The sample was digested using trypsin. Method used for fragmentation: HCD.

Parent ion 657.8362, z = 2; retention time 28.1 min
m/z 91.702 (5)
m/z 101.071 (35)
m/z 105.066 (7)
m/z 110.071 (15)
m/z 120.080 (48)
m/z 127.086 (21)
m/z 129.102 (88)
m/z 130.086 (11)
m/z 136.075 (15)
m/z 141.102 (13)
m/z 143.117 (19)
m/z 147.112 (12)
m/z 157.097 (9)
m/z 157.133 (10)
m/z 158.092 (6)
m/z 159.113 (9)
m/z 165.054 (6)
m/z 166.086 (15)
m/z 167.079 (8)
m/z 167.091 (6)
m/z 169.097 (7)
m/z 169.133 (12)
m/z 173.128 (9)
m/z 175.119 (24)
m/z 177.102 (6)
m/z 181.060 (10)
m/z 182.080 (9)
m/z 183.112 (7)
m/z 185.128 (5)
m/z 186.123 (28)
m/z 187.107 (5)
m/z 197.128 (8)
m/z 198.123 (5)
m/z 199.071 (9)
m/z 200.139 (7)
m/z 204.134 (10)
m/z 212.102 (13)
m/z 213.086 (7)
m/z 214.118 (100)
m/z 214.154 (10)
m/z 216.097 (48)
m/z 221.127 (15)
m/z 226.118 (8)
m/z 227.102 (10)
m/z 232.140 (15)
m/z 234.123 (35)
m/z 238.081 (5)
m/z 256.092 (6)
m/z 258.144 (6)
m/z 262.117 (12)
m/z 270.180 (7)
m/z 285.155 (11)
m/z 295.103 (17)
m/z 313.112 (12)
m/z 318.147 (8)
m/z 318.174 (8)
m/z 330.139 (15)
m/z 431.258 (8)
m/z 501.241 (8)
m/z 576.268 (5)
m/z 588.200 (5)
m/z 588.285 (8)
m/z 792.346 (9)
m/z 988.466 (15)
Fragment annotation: 214.118 b2, 129.102 a1, 186.123 a2, 175.119 y1, 988.466 y9, 792.346 y7, 157.097 b1, 158.092 y1-NH3, 576.268 y5
Best candidate: (cam)-VGIPVTDENGTR
ID confidence: very likely
Monoisotopic mass: 1313.6575 Da; Cleavages seen: 6 of 11; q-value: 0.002; Stretches of unproven order: P4-V5, T6-D7, E8-T11